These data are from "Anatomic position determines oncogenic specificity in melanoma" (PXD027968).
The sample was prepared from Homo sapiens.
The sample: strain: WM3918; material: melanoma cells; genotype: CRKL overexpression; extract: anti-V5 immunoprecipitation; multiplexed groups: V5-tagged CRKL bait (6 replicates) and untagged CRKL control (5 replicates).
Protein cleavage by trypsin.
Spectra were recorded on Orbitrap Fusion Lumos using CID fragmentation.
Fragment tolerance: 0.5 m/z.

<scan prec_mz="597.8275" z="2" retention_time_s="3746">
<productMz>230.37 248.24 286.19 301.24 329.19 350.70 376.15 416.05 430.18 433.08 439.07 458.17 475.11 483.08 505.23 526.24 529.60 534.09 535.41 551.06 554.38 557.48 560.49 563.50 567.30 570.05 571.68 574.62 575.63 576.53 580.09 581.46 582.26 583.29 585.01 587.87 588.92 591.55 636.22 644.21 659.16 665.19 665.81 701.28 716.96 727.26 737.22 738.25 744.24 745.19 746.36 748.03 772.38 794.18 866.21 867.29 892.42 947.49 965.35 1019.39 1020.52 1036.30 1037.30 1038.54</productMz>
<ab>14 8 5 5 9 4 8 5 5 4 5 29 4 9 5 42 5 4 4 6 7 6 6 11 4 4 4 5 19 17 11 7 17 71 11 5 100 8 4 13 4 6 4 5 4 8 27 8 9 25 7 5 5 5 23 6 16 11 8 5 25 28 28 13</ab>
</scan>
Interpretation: (+229.16)-VEWTFQR
Est. probability: 98%
Runners-up: none
Modifications: a TMT 6/10/11-plex tag on the N-terminus
Matched intensity: 40%
Protein: Semaphorin-3B (SEMA3B, Q13214)
Taxon: Homo sapiens
Observed mass: 1193.640 Da
Residues whose order the peaks leave open: none
Matched peaks: 588.92 parent-H2O++, 458.17 b2, 737.22 y5, 1020.52 b6, 745.19 b4, 866.21 y6, 892.42 b5, 644.21 b3, 329.19 b1, 727.26 b4-H2O, 738.25 y5 iso1, 746.36 b4 iso1, 551.06 y4, 867.29 y6 iso1, 301.24 a1, 430.18 a2, 433.08 y3-NH3, 534.09 y4-NH3